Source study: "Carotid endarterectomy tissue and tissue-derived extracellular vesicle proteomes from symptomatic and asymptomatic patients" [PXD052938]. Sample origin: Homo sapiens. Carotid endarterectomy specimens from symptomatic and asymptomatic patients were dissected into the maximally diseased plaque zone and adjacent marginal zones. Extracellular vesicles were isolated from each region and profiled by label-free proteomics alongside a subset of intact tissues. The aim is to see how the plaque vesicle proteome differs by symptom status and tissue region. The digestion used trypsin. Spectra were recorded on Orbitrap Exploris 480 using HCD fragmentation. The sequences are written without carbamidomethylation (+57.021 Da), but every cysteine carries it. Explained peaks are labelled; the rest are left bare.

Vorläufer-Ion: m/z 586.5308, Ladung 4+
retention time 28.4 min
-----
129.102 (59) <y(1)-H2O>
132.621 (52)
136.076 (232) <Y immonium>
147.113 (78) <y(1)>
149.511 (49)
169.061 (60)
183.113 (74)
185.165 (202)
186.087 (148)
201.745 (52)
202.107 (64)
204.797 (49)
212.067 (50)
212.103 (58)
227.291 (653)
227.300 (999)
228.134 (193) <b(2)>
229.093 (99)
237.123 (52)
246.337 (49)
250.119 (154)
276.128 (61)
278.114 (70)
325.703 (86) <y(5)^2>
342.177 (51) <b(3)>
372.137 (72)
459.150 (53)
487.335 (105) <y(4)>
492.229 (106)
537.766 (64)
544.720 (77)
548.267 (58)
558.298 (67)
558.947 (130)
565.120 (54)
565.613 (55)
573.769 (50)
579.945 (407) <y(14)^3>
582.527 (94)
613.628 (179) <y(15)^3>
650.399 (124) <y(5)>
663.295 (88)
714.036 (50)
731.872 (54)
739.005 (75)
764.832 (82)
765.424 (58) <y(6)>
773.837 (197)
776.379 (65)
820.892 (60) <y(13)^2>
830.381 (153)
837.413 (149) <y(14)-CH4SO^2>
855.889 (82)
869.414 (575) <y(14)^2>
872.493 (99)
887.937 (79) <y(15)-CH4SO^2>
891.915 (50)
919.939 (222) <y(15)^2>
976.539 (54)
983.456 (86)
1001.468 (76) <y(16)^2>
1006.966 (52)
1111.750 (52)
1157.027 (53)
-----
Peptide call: INNYTPDM[Oxidation]NREDVDYAIRK
Estimated probability: 99%
Modified residues: oxidation on M8; Chemical formula: C99H155N29O35S; Calculated monoisotopic mass: 2342.0961 Da; Bond coverage: 9 of 18; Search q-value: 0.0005; Protein: Macrophage metalloelastase (MMP12, P39900); Precursor neutral mass: 2342.094 Da